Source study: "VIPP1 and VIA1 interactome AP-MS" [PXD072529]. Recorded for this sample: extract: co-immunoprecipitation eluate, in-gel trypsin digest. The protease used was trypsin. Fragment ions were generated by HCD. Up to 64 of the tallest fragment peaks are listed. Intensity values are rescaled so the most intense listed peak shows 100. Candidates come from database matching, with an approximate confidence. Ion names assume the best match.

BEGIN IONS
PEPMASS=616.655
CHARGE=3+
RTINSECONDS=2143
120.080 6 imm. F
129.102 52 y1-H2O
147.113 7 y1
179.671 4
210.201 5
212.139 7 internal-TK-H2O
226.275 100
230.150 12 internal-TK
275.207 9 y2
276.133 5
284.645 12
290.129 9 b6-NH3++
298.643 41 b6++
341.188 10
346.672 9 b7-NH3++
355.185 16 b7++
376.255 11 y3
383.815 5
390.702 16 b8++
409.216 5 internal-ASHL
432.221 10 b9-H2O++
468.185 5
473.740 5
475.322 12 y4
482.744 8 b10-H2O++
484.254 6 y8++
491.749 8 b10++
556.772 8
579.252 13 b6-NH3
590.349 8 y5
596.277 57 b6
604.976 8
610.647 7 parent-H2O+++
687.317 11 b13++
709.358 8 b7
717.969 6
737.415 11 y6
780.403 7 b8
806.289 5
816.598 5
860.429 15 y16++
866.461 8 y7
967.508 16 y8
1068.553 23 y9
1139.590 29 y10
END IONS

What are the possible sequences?
KGDASHLATTEFDVTKK
ID confidence: high